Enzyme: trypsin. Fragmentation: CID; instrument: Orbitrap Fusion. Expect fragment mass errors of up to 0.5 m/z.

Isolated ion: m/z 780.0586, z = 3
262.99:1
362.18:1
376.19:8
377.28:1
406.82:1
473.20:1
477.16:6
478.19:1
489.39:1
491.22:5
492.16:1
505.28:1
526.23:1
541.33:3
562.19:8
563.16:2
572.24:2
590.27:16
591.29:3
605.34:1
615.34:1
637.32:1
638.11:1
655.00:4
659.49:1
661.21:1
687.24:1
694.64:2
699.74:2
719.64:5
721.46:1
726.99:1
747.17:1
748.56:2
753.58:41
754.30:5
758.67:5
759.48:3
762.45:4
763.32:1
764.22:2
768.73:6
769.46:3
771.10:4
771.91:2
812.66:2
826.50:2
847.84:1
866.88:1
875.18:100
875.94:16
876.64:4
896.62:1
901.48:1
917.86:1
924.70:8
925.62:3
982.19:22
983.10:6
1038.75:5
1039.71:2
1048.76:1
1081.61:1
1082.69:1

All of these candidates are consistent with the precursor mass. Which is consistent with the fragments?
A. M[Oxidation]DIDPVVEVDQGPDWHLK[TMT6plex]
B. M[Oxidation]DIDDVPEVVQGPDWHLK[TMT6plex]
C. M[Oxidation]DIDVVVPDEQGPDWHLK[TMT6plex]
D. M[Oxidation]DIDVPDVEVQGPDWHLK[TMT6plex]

D, that is, M[Oxidation]DIDVPDVEVQGPDWHLK[TMT6plex]. A count of matched b and y ions gives 16 for A, 16 for B, 16 for C and 21 for D.

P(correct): 99%
Ion assignments: {"875.18": "y13++", "982.19": "y15++ or b17++", "590.27": "b5+", "924.70": "y14++", "1038.75": "y16++", "491.22": "b4+", "719.64": "y10++", "591.29": "b5+ M+1", "541.33": "y7++", "492.16": "b4+ M+1"}